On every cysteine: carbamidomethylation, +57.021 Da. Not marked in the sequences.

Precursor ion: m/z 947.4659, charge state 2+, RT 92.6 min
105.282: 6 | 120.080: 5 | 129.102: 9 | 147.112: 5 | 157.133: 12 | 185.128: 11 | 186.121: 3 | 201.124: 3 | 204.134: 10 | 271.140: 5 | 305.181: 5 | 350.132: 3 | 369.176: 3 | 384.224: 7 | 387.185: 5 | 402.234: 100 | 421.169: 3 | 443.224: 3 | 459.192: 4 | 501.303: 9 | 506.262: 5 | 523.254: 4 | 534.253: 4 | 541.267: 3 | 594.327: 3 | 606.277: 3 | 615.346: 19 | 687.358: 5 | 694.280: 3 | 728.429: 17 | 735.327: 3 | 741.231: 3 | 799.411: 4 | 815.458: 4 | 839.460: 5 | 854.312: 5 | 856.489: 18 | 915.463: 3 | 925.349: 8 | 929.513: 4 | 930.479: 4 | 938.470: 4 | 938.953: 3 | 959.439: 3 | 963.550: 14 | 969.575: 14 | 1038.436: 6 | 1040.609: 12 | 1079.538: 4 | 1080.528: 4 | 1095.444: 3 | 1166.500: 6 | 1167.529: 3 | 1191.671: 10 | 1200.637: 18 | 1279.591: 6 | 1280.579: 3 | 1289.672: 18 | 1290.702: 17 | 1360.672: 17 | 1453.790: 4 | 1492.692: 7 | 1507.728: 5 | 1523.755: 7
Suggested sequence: ALSDFCCALQINVPTGK 99%
PTMs: only the fixed ones
Chemical formula: C81H132N22O26S2
Calculated mass: 1892.9125 Da
Precursor error: +2.5 ppm
Matched intensity: 69%
Observed mass: 1892.917 Da
Stretches of unproven order: A1-L2, S3-D4
Peak labels:
105.282: 6 <n/a> | 120.080: 5 <imm F> | 129.102: 9 <y1-H2O> | 147.112: 5 <y1> | 157.133: 12 <a2> | 185.128: 11 <b2> | 186.121: 3 <n/a> | 201.124: 3 <int(LS)> | 204.134: 10 <y2> | 271.140: 5 <n/a> | 305.181: 5 <y3> | 350.132: 3 <int(SDF)> | 369.176: 3 <b4-H2O> | 384.224: 7 <y4-H2O> | 387.185: 5 <b4> | 402.234: 100 <y4> | 421.169: 3 <n/a> | 443.224: 3 <n/a> | 459.192: 4 <n/a> | 501.303: 9 <y5> | 506.262: 5 <a5> | 523.254: 4 <n/a> | 534.253: 4 <b5> | 541.267: 3 <n/a> | 594.327: 3 <n/a> | 606.277: 3 <n/a> | 615.346: 19 <y6> | 687.358: 5 <n/a> | 694.280: 3 <b6> | 728.429: 17 <y7> | 735.327: 3 <n/a> | 741.231: 3 <n/a> | 799.411: 4 <n/a> | 815.458: 4 <n/a> | 839.460: 5 <y8-NH3> | 854.312: 5 <b7> | 856.489: 18 <y8> | 915.463: 3 <n/a> | 925.349: 8 <b8> | 929.513: 4 <n/a> | 930.479: 4 <n/a> | 938.470: 4 <n/a> | 938.953: 3 <p-NH3++> | 959.439: 3 <n/a> | 963.550: 14 <n/a> | 969.575: 14 <y9> | 1038.436: 6 <b9> | 1040.609: 12 <y10> | 1079.538: 4 <n/a> | 1080.528: 4 <n/a> | 1095.444: 3 <n/a> | 1166.500: 6 <b10> | 1167.529: 3 <n/a> | 1191.671: 10 <n/a> | 1200.637: 18 <y11> | 1279.591: 6 <b11> | 1280.579: 3 <n/a> | 1289.672: 18 <n/a> | 1290.702: 17 <n/a> | 1360.672: 17 <y12> | 1453.790: 4 <n/a> | 1492.692: 7 <b13> | 1507.728: 5 <y13> | 1523.755: 7 <n/a>

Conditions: The digesting enzyme was trypsin. Acquisition details: instrument Orbitrap Exploris 480, fragmentation HCD.